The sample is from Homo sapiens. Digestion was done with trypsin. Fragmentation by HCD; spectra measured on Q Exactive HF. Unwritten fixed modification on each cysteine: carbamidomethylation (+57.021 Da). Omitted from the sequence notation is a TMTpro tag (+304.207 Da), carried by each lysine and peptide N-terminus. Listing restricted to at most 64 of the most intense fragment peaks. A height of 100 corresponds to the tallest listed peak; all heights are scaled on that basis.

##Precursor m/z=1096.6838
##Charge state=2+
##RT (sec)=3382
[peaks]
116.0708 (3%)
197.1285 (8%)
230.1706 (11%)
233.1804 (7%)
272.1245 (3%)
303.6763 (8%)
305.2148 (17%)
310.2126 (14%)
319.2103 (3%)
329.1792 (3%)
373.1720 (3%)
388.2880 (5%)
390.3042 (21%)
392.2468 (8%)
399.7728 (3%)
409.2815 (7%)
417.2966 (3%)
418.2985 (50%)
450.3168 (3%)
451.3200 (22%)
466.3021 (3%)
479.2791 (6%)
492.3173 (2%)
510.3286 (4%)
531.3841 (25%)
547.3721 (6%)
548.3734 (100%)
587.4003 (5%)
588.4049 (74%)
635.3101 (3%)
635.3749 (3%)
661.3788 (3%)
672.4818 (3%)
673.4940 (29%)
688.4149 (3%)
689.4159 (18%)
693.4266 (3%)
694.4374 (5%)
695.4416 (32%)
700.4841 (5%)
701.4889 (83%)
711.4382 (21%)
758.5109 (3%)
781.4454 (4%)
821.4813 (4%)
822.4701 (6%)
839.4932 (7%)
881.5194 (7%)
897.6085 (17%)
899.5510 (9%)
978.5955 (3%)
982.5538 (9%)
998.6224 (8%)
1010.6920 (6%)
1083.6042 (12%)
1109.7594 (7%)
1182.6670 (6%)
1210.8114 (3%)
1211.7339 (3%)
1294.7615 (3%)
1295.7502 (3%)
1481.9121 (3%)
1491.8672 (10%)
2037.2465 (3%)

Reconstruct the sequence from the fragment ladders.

Neutral mass 2191.353 Da (precursor m/z 1096.6838, 2+).

y series, read from the C-terminus, beginning at water plus a proton (19.018):
y1 451.3200: +432.3022 = K(+304.21)
y2 548.3734: +97.0534 = P
y3 711.4382: +163.0648 = Y
y4 839.4932: +128.0550 = Q
y5 982.5538: +143.0606 = E(+14.02)
y6 1083.6042: +101.0504 = T
y7 1182.6670: +99.0628 = V
y8 1295.7502: +113.0832 = L/I
y10 1491.8672: +196.1170 = a gap, perhaps P + V
From the last y ion up to MH+: 700.49 = an unread stretch

The b series is read from the N-terminus and starts from a proton (1.007):
b1 418.2985: +417.2912 = L/I with the terminal +304.21
b2 531.3841: +113.0856 = L/I
b3 588.4049: +57.0208 = G
b4 701.4889: +113.0840 = L/I
b6 897.6085: +196.1196 = a gap, perhaps P + V
b7 1010.6920: +113.0835 = L/I
b8 1109.7594: +99.0674 = V
b9 1210.8114: +101.0520 = T
b ion 1481.9121: +271.1007 = an unread stretch
Delta (MH+ - H2O - last b): 692.44 = an unread stretch

Reading, N- to C-terminus: LLGL[gap 196.1196]LVTE(+14.02)QYPK (unresolved stretches are given as masses). Leu and Ile weigh the same, so both are written L.

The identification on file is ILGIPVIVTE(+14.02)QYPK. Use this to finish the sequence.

The gap of 196.1196 is PV, calculated 196.121.
Calculated mass 2191.348 Da; observed 2191.353 Da.

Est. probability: 90%
Interpreted peaks: PV internal at 197.13, E(+14.02)Q internal at 272.12, cleaved tag at 305.21, IPV internal at 310.21, TE(+14.02)Q internal at 373.17, a1 at 390.30, PVIV internal at 409.28, b1 at 418.30, y1 at 451.32, PVIVT internal at 510.33, b2 at 531.38, y2 at 548.37, b3 at 588.40, a4 at 673.49, y3-H2O at 693.43, b4 at 701.49, y3 at 711.44, y4-H2O at 821.48, y4-NH3 at 822.47, y4 at 839.49, b6 at 897.61, y5 at 982.55, b7 at 1010.69, y6 at 1083.60, b8 at 1109.76, y7 at 1182.67, b9 at 1210.81, y8 at 1295.75, b11 at 1481.91, y10 at 1491.87